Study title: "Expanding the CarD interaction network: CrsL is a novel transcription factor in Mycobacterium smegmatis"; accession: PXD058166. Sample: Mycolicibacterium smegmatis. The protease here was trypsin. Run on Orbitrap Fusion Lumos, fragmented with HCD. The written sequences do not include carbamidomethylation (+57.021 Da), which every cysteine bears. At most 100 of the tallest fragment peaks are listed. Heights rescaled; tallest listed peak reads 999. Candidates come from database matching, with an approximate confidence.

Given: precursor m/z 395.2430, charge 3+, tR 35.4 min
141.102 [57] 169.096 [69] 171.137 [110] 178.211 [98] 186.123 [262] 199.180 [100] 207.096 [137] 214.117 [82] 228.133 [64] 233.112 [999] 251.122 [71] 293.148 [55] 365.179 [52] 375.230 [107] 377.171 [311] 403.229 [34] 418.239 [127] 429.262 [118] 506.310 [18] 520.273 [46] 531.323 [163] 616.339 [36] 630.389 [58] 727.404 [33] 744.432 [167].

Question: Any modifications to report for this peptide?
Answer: Negative.

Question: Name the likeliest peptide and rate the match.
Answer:
1) NVLLNVIDRK (0.99)

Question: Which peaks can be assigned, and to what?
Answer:
a2: 186.123
y6: 744.432
y4: 531.323
y3: 418.239
y7++: 429.262
b2: 214.117
y5: 630.389
y6-NH3: 727.404

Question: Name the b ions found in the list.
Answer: b2.

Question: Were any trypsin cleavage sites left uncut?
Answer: 1 missed, following R9.